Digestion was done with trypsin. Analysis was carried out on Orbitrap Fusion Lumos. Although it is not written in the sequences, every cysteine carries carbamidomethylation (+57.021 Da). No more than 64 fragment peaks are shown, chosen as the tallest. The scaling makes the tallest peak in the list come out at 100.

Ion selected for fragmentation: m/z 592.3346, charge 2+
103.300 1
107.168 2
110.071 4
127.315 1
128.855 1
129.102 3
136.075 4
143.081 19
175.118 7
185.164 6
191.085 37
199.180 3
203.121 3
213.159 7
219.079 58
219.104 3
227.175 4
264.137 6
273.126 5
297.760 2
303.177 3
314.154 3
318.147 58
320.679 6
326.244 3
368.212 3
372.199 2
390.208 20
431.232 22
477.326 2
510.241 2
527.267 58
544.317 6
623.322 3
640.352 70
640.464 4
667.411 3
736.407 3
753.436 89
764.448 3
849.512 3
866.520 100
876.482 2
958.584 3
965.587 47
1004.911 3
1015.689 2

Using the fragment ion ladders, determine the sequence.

Since the precursor at m/z 592.3346 has charge 2+, its neutral mass is 1182.655 Da.

y series, read from the C-terminus, beginning at water plus a proton (19.018):
y1 175.118: +156.100 = R
y2 303.177: +128.059 = Q
y3 390.208: +87.031 = S
y4 527.267: +137.059 = H
y5 640.352: +113.085 = L/I
y6 753.436: +113.084 = L/I
y7 866.520: +113.084 = L/I
y8 965.587: +99.067 = V
Delta (MH+ - last y): 218.07 = possibly A + M(+15.99), or M + S

Start at 1.007 (a proton) and follow the b series from the N-terminus:
b2 219.079: +218.072 = possibly A + M(+15.99), or M + S
b3 318.147: +99.068 = V
b4 431.232: +113.085 = L/I
b5 544.317: +113.085 = L/I

Combined: <gap 218.072>VLLLHSQR. These steps give only the mass of each gap. Mass does not tell L from I, so L stands for either.

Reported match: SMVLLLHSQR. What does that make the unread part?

SM accounts for the 218.072 gap (calc. 218.073).
The peptide's calculated mass is 1182.654 Da.

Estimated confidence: 99%
Explained peaks: y7 866.520, y6 753.436, y5 640.352, b2 219.079, y4 527.267, b3 318.147, y8 965.587, a2 191.085, b4 431.232, y3 390.208, y1 175.118, int(VL) 213.159, b5 544.317, y5^2 320.679, int(VL-28) 185.164, int(LL) 227.175, immonium H 110.071, y5-17 623.322, int(LL-28) 199.180, y2 303.177, int(VLL) 326.244, y6-17 736.407, y6-18^2 368.212, y4-17 510.241, y3-18 372.199